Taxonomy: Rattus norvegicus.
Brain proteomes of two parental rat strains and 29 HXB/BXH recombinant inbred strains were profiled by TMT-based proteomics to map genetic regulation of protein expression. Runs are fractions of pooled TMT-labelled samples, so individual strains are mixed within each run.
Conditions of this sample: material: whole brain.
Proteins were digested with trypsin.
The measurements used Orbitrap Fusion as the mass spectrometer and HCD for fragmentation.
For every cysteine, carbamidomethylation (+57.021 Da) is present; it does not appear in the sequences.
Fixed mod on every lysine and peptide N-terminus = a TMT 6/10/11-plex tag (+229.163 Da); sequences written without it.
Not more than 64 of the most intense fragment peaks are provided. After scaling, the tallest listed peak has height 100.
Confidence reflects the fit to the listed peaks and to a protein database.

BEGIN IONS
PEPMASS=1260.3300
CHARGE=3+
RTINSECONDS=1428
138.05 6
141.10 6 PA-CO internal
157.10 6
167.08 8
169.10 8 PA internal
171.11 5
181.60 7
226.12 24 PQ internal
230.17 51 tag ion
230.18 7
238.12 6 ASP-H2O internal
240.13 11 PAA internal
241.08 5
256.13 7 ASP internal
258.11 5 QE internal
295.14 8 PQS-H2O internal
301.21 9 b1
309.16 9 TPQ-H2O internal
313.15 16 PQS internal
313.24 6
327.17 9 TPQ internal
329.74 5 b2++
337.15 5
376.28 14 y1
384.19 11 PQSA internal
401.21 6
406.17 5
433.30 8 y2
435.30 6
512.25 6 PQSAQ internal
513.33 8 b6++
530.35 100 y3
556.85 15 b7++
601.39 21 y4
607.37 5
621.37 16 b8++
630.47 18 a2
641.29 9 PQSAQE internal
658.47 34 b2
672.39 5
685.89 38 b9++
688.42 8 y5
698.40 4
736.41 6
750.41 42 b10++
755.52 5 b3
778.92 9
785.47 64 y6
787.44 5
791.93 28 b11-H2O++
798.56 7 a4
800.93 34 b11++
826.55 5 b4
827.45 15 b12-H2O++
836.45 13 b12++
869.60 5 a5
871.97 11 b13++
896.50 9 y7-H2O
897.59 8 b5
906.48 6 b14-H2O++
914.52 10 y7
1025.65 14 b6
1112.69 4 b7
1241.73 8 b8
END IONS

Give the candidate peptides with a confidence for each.
#1 AKPAAQSEEETAASPAASPTPQSAQEPSAPGK (0.99)